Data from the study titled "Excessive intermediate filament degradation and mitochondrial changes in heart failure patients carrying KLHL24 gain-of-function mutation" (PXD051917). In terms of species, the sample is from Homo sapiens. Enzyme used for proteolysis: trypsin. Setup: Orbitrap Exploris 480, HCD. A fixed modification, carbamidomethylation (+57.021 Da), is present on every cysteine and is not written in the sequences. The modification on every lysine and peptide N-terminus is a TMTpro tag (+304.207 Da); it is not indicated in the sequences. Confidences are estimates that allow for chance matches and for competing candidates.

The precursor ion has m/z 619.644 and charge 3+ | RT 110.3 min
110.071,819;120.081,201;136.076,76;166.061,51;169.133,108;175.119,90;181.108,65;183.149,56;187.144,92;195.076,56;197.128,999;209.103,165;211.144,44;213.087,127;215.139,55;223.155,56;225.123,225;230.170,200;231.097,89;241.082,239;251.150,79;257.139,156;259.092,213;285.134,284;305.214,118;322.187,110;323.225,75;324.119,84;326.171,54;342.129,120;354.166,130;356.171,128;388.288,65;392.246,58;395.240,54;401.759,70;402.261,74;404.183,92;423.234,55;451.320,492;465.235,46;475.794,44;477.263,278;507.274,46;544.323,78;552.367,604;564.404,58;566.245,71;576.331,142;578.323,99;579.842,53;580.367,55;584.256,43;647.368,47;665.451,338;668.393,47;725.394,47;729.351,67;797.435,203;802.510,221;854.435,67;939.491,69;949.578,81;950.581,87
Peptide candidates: {"SWFEPLVEDM[+15.9949]QR": "90%"}
PTMs: oxidation on M10
Formula: C77[13C]7H126N18[15N]2O25S
Calculated mass: 1855.9099 Da
Precursor neutral mass: 1855.910 Da
Stretches of unproven order: P5-Q11
Explained peaks:
120.081 imm. F
175.119 y1+
305.214 intact tag
392.246 b1+
578.323 b2+
725.394 b3+
729.351 y6-CH4SO+
854.435 b4+
939.491 y8-CH4SO+